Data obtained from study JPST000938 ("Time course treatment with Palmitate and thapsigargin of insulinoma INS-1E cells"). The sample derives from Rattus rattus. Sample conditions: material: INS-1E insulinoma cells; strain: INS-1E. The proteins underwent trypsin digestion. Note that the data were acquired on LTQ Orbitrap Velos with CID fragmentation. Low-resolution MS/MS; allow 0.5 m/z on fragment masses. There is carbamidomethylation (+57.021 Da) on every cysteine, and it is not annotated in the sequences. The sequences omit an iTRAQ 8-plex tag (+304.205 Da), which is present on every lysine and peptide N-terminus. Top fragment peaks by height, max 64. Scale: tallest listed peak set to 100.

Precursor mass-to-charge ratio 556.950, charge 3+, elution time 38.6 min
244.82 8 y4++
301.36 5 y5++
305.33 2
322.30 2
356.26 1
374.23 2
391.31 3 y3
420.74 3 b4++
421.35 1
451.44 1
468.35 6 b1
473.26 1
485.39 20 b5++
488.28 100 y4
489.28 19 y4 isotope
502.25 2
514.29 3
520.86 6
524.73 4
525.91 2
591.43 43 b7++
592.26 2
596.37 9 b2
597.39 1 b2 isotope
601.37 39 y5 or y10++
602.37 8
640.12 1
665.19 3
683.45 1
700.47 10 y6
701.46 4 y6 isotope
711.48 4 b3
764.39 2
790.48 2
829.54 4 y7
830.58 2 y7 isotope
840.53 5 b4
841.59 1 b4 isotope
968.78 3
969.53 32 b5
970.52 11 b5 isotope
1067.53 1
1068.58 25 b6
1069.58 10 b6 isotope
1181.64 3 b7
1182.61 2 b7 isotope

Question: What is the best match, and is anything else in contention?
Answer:
* YQDEEVLPSER (very strong, 99%)